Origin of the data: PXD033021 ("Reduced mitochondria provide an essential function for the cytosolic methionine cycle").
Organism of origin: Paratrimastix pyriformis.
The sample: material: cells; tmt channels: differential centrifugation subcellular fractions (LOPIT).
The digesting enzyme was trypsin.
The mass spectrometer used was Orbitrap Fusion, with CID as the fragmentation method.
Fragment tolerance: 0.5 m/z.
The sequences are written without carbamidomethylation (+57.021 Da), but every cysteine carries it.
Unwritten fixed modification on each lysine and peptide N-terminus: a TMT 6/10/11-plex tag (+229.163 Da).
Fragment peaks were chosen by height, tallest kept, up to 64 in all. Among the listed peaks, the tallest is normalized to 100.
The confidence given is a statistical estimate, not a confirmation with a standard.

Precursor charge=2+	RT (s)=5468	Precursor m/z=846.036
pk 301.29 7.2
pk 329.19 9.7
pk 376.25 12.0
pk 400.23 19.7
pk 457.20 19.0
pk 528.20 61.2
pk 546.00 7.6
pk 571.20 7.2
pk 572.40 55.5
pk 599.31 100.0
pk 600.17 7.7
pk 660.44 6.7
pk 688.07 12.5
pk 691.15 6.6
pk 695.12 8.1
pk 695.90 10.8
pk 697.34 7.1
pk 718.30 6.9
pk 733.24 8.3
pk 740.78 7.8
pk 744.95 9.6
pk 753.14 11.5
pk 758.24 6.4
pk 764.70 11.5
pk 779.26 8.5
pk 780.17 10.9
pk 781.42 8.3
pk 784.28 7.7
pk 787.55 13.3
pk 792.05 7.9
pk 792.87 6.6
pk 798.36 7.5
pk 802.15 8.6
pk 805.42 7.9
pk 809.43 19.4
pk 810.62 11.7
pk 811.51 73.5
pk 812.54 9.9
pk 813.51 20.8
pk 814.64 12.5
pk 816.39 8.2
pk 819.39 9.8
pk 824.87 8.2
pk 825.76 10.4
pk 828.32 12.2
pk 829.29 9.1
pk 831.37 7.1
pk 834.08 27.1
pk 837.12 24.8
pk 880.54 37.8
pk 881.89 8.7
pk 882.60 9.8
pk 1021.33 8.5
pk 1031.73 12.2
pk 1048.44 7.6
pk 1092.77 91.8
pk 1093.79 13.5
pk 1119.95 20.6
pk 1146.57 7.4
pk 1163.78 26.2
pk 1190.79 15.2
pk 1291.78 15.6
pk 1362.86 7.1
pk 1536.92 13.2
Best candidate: VAGAAPIAPAAPVK
Match probability: 0.99
Modifications: only the fixed ones | Formula: C73[13C]8H137N17[15N]2O19 | Calculated mass: 1690.0547 Da | Explained intensity: 62% | From protein: U3 small nucleolar RNA-associated protein 5 (PAPYR_4432, A0ABQ8UPP3) | Organism: Paratrimastix pyriformis | Observed mass: 1690.057 Da
Annotated peaks:
301.29 → a1
329.19 → b1
376.25 → y1
400.23 → b2
457.20 → b3
528.20 → b4
571.20 → a5
572.40 → y3
599.31 → b5
600.17 → b5 M+1
697.34 → y5-NH3
809.43 → b7
810.62 → b7 M+1
811.51 → y6
812.54 → y6 M+1
837.12 → precursor-H2O(2+)
880.54 → b8
882.60 → y7
1048.44 → b10
1092.77 → y9
1093.79 → y9 M+1
1146.57 → y10-NH3
1163.78 → y10
1291.78 → y12
1362.86 → y13